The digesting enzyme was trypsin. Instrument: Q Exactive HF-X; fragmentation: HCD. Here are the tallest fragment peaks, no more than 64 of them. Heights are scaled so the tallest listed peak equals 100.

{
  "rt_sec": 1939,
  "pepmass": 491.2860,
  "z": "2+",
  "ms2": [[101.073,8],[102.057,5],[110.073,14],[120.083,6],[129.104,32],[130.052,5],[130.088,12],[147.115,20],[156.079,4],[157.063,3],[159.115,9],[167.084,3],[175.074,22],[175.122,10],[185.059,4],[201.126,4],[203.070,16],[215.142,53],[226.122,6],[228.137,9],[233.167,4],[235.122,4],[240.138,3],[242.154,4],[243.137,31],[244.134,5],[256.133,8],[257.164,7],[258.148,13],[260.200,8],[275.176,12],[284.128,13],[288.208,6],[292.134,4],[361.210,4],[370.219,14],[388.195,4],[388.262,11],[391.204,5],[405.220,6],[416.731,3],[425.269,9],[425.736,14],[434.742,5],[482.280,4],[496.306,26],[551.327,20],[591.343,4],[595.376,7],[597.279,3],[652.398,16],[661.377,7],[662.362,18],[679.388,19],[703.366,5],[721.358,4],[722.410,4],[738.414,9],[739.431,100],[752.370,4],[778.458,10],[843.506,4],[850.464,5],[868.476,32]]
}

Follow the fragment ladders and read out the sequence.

The precursor m/z of 491.2860 at charge 2+ translates to a neutral mass of 980.557 Da.

y ladder from the C-terminus, baseline water + proton = 19.018:
y1 175.122: +156.104 = R
y2 288.208: +113.086 = L/I
y3 425.269: +137.061 = H
y4 496.306: +71.037 = A
y5 595.376: +99.070 = V
y6 652.398: +57.022 = G
y7 739.431: +87.033 = S
y8 868.476: +129.045 = E
From the last y ion to the whole peptide (MH+): 113.09 = L/I

IESGVAHIR is the matched peptide, and its calculated mass is 980.540 Da. The masses do not tell L from I, so that choice is not read from the ladders.

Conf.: 99%
Peak identities:
ion	m/z
Imm-E	102.057
Imm-H	110.073
y1	175.122
a2	215.142
internal SGV-H2O	226.122
internal GVA	228.137
b2	243.137
internal SGV	244.134
y2	288.208
y7-H2O++	361.210
y7++	370.219
y3	425.269
y8-H2O++	425.736
y8++	434.742
p-H2O++	482.280
y4	496.306
y5	595.376
y6	652.398
y7-NH3	722.410
y7	739.431
y8-H2O	850.464
y8	868.476